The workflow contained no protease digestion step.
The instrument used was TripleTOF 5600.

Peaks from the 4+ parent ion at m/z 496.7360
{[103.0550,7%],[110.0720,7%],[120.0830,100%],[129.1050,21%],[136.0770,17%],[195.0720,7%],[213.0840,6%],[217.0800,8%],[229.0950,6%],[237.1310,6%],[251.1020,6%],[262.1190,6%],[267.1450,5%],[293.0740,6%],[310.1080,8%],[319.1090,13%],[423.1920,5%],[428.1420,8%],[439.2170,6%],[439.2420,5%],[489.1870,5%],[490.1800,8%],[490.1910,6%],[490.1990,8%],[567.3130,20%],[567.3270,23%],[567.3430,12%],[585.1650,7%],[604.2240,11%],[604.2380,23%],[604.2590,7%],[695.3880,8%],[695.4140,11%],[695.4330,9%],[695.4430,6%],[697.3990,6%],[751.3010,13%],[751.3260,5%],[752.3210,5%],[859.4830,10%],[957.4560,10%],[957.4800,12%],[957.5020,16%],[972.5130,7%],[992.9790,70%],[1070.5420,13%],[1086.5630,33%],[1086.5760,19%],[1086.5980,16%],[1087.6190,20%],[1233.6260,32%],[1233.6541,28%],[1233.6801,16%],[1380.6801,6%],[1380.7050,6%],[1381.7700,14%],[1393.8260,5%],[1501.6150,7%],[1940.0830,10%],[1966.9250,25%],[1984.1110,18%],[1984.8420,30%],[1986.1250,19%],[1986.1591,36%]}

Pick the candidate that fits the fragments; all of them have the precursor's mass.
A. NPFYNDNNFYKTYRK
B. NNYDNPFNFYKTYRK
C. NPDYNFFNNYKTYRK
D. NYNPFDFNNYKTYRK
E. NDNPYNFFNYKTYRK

C - NPDYNFFNNYKTYRK. Matched b and y ions by option: 4 for A, 3 for B, 9 for C, 6 for D and 5 for E.

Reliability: confident, 99%
Fragment matches:
567.3270	y4
695.4140	y5
972.5130	y7
1086.5630	y8
1233.6260	y9
1380.7050	y10
490.1910	b4
604.2380	b5
751.3010	b6
310.1080	b3-NH3
1501.6150	b12-NH3
751.3260	b12-NH3++
120.0830	imm. F
136.0770	imm. Y